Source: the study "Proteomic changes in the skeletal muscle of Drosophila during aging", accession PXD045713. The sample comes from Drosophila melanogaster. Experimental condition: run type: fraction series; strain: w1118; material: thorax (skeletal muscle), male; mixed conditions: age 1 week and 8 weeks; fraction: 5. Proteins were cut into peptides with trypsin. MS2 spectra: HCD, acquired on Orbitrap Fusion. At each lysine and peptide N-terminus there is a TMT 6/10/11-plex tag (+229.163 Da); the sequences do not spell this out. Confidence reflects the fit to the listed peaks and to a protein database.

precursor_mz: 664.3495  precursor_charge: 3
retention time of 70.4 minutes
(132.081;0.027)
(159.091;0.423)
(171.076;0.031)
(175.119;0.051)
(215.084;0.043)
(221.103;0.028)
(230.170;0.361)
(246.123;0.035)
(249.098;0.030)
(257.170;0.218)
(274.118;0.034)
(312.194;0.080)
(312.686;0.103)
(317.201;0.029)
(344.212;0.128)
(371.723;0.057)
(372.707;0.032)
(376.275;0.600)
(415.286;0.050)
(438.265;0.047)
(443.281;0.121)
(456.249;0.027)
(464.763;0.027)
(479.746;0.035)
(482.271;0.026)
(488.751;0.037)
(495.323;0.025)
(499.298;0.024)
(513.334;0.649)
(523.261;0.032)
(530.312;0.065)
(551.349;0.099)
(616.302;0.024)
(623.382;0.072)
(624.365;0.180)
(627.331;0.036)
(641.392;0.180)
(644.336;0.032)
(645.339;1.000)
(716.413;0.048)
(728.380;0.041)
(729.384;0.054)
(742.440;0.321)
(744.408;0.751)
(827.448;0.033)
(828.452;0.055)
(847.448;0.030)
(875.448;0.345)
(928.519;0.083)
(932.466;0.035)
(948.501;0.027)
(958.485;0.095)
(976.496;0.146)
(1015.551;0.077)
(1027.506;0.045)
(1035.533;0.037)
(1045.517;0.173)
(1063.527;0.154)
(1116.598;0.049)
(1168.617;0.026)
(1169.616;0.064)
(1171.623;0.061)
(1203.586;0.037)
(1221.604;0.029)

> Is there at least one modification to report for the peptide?
No modification to report.

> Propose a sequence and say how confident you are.
NVSDVMTSWTQHK
Match confidence: confident
Next best: -

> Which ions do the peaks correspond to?
645.339 [b4], 744.408 [b5], 513.334 [y2], 376.275 [y1], 159.091 [imm(W)], 230.170 [whole tag], 875.448 [b6], 742.440 [y4], 257.170 [y2²⁺], 624.365 [y3-NH3], 641.392 [y3], 1045.517 [b8-H2O], 1063.527 [b8], 976.496 [b7], 344.212 [b1], 443.281 [b2], 312.686 [y3-NH3²⁺], 958.485 [b7-H2O], 928.519 [y5], 1015.551 [y6], 623.382 [y3-H2O], 530.312 [b3], 371.723 [y4²⁺], 415.286 [a2], 1116.598 [y7], 716.413 [a5], 1035.533 [a8], 627.331 [b4-H2O], 246.123 [SW-CO internal], 274.118 [SW internal], 847.448 [a6], 456.249 [y5-NH3²⁺], 464.763 [y5²⁺], 948.501 [a7], 495.323 [y2-H2O]